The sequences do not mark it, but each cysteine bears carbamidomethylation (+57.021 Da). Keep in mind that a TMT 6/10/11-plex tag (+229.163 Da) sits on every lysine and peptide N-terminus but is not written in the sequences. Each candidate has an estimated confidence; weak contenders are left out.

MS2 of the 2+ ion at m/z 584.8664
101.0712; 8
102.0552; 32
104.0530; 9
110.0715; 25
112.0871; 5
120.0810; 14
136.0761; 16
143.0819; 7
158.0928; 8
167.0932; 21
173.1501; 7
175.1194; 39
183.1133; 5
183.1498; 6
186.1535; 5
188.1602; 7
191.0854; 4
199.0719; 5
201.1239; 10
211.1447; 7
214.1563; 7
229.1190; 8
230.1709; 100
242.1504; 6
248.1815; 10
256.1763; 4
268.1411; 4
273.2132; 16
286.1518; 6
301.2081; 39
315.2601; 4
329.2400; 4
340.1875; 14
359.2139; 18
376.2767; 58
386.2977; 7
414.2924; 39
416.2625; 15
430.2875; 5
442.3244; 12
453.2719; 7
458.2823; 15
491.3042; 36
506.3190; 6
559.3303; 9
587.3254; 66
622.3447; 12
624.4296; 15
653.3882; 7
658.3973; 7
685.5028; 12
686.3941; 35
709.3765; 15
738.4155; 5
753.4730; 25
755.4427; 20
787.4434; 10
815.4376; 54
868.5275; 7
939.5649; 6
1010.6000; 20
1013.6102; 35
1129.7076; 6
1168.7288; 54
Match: ALPLELQR (99%)
Chemical formula: C50[13C]4H94N13[15N]O14 | Calculated monoisotopic mass: 1167.7178 Da | Share of listed intensity explained: 42% | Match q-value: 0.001 | Organism: Homo sapiens | Observed mass: 1167.718 Da | Residues the ladder does not order: P3-L4, L6-Q7
Matched peaks:
175.1194,y(1)
416.2625,y(3)
755.4427,y(6)
868.5275,y(7)
301.2081,b(1)
414.2924,b(2)
624.4296,b(4)
753.4730,b(5)
158.0928,y(1)-NH3
286.1518,y(2)-NH3
738.4155,y(6)-NH3
273.2132,a(1)
386.2977,a(2)
1168.7288,precursor
340.1875,PLE internal
453.2719,LPLE internal
101.0712,immonium Q
102.0552,immonium E
112.0871,immonium R-NH3
230.1709,cleaved tag

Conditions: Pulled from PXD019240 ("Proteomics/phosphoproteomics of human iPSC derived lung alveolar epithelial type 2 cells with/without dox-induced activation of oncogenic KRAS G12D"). Biological source: Homo sapiens. Experimental condition: strain: iPSC line with NKX2-1 GFP and SFTPC tdTomato reporters; material: iPSC-derived alveolar epithelial type 2 cells; genotype: doxycycline-inducible KRAS G12D in AAVS1; extract: whole proteome; tmt mix: doxycycline vs vehicle. Proteolytic enzyme: trypsin. Instrument for these spectra: Q Exactive HF-X. Where isotope peaks gave a fragment's charge, it was converted to its singly charged m/z.